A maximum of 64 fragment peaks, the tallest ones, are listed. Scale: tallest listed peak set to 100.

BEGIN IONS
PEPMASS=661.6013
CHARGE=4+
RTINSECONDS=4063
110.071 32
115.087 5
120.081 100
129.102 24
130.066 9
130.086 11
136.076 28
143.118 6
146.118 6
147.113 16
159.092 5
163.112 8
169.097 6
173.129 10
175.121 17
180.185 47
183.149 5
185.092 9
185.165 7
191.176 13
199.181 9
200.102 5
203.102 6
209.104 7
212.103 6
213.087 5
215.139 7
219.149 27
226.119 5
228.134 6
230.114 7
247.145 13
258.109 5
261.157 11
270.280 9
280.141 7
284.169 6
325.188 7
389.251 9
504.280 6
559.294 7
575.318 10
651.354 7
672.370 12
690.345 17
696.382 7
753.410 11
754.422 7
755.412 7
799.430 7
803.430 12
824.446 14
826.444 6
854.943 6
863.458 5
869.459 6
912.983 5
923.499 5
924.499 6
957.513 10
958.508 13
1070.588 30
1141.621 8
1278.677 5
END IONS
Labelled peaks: 110.071 = Imm-H | 120.081 = Imm-F | 129.102 = y(1)-H2O+ | 130.086 = y(1)-NH3+ | 147.113 = y(1)+ | 169.097 = internal AP | 185.092 = internal TT-H2O | 200.102 = internal QA | 203.102 = internal TT | 209.104 = internal HA | 212.103 = internal TQ-H2O | 219.149 = a(2)+ | 228.134 = internal VQ | 230.114 = internal TQ | 247.145 = b(2)+ | 258.109 = internal QE | 261.157 = y(3)+ | 325.188 = y(10)+++ | 389.251 = y(4)+ | 504.280 = y(5)+ | 559.294 = b(5)-H2O+ | 575.318 = y(6)+ | 690.345 = y(7)+ | 799.430 = y(16)++ | 803.430 = y(8)+ | 854.943 = y(17)-NH3++ | 863.458 = y(17)++ | 912.983 = y(18)++ | 1070.588 = y(11)+ | 1141.621 = y(12)+ | 1278.677 = y(13)+
Sequence: VFTTQELVQAFTHAPAVLDADKGGK [very strong, 99%]
Molecular formula: C119H187N31O37
Neutral mass: 2642.376 Da
Likely co-fragmented peptide: IPNIYAIGDVVAGPMLAHK [z=3] - 672.370 = b(6)+ | 753.410 = y(7)+ | 824.446 = y(8)+ | 957.513 = b(9)+

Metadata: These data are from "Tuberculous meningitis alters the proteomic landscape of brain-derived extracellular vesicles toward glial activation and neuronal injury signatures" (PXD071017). Sample organism: Oryctolagus cuniculus. Sample details: material: brain-derived extracellular vesicles. Digestion protease: trypsin. Recorded on Orbitrap Exploris 240.